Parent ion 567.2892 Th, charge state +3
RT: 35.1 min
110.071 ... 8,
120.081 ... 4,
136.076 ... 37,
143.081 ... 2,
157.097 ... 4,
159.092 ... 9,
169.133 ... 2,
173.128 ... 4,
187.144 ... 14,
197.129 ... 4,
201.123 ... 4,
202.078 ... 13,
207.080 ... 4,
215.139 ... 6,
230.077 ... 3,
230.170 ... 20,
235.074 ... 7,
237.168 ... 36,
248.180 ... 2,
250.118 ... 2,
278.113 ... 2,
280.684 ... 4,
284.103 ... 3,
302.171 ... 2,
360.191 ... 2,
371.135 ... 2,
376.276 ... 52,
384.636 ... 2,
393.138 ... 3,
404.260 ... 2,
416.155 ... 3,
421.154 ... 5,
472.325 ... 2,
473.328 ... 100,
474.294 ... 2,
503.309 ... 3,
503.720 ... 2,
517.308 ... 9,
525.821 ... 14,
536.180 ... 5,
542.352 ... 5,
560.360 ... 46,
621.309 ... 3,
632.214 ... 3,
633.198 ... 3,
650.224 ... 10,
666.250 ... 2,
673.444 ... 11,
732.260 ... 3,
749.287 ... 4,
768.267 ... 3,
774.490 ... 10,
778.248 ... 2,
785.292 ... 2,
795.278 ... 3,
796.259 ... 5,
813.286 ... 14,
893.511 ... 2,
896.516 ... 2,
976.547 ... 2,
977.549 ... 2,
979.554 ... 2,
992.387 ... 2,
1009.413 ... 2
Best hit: M[+15.9949]SWDNYLTISPK[+229.1629]
Confidence in the match: fairly high
Chemical formula: C74[13C]4H119N16[15N]O23S | Calculated monoisotopic mass: 1698.8490 Da | Explained intensity: 85% | Observed mass: 1698.846 Da | Order taken from the database: M1-S2
Peak annotations:
136.076 → imm(Y)
159.092 → imm(W)
173.128 → int(IS-CO)
187.144 → int(LT-CO)
197.129 → int(LT-H2O)
201.123 → int(IS)
207.080 → a2
215.139 → int(LT)
230.077 → int(DN)
230.170 → tag ion
235.074 → b2
237.168 → y2²⁺
250.118 → int(NY-CO)
278.113 → int(NY)
280.684 → y3²⁺
302.171 → int(TIS)
376.276 → y1
393.138 → int(DNY)
416.155 → int(WDN)
421.154 → b3
473.328 → y2
517.308 → y7-NH3²⁺
525.821 → y7²⁺
536.180 → b4
542.352 → y3-H2O
560.360 → y3
632.214 → b5-H2O
633.198 → b5-NH3
650.224 → b5
673.444 → y4
749.287 → b6-CH4SO
774.490 → y5
785.292 → a6
795.278 → b6-H2O
796.259 → b6-NH3
813.286 → b6
1009.413 → b8-H2O

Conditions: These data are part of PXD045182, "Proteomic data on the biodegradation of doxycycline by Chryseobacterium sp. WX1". The sample was prepared from Chryseobacterium sp. P567. Recorded for this sample: strain: WX1; material: cells; time: 24 h; medium: doxycycline degradation medium. The digest was prepared with trypsin. Acquired on Orbitrap Exploris 480 with HCD.